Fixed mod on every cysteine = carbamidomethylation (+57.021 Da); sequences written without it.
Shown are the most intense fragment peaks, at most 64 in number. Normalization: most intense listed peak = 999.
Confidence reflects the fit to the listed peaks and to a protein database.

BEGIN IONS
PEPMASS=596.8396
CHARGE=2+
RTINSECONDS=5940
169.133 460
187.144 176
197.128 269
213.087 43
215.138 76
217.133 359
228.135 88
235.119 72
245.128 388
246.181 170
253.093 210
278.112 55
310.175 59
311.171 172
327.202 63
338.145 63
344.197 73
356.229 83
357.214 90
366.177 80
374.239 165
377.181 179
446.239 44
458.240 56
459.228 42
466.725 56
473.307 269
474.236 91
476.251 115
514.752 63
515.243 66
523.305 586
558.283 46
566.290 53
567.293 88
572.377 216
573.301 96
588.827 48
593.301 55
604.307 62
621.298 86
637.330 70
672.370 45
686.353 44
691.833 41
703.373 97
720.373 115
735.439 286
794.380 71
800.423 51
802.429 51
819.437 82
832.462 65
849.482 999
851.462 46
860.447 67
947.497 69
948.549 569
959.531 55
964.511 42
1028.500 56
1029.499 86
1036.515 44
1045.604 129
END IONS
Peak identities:
- 169.133: internal PV-CO
- 197.128: internal PV
- 217.133: a2+
- 228.135: internal VQ
- 245.128: b2+
- 246.181: y2+
- 278.112: internal NY
- 311.171: internal PVN
- 327.202: internal VVQ
- 344.197: b3+
- 356.229: y3-H2O+
- 357.214: y3-NH3+
- 374.239: y3+
- 377.181: internal VNY
- 458.240: b4+
- 473.307: y4+
- 474.236: internal PVNY
- 476.251: internal VNYV
- 523.305: y9++
- 572.377: y5+
- 573.301: internal PVNYV
- 621.298: b5+
- 672.370: internal PVNYVV
- 720.373: b6+
- 735.439: y6+
- 819.437: b7+
- 832.462: y7-NH3+
- 849.482: y7+
- 947.497: b8+
- 948.549: y8+
- 1045.604: y9+
Possible identities:
1. FPVNYVVQVK (confidence 0.99)
Molecular formula: C58H89N13O14; Share of listed intensity explained: 74%; Cleavages seen: 8 of 9; Source protein: Large ribosomal subunit protein uL3 (rplC, O66431); Protein positions: 30-39; Neutral mass: 1191.665 Da

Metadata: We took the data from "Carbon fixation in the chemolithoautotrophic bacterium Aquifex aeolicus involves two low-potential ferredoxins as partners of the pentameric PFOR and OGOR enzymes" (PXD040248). This one is from Aquifex aeolicus. Recorded for this sample: strain: VF5; material: cells; medium: SME mineral medium with thiosulfate under H2/CO2; time: late exponential phase; extract: total protein extract (5% SDS), S-Trap digestion. Digestion enzyme: trypsin. Mass spectrometer: Q Exactive. Fragmentation method: HCD.